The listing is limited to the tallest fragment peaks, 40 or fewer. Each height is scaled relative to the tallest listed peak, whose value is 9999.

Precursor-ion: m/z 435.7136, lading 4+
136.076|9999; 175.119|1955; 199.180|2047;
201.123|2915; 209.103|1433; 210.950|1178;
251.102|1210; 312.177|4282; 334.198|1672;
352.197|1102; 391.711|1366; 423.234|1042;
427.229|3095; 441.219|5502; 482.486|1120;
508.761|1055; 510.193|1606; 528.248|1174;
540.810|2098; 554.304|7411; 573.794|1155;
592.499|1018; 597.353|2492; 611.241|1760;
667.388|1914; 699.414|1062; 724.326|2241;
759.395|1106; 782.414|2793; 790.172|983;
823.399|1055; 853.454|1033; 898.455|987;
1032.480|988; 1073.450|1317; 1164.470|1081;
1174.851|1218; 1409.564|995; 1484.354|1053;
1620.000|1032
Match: LTHAADDYADILEHR, probability 99%
Modifications: none
Mass error: -1.2 ppm
Share of listed intensity explained: 61%
Cleavages seen: 10 of 14
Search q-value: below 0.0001
From protein: Fibronectin type-III domain-containing protein (CHLRE_08g383101v5, A0A2K3DI75)
Species: Chlamydomonas reinhardtii
Precursor neutral mass: 1738.825 Da
Residues the ladder does not order: L1-H3, A5-D7
Annotated peaks: immonium Y (136.076), y1 (175.119), internal HA (209.103), y2 (312.177), y5++ (334.198), b3 (352.197), y6++ (391.711), b4 (423.234), y7++ (427.229), y3 (441.219), y8++ (508.761), y4 (554.304), y5 (667.388), b7 (724.326), y6 (782.414), y7 (853.454), b10 (1073.450)

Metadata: The sample was sourced from Chlamydomonas reinhardtii. Experimental condition: material: soluble secretome of mating gametes; extract: SDS-PAGE gel slice, tryptic digest. Digestion enzyme: trypsin. The mass spectrometer used for acquisition was Orbitrap Fusion.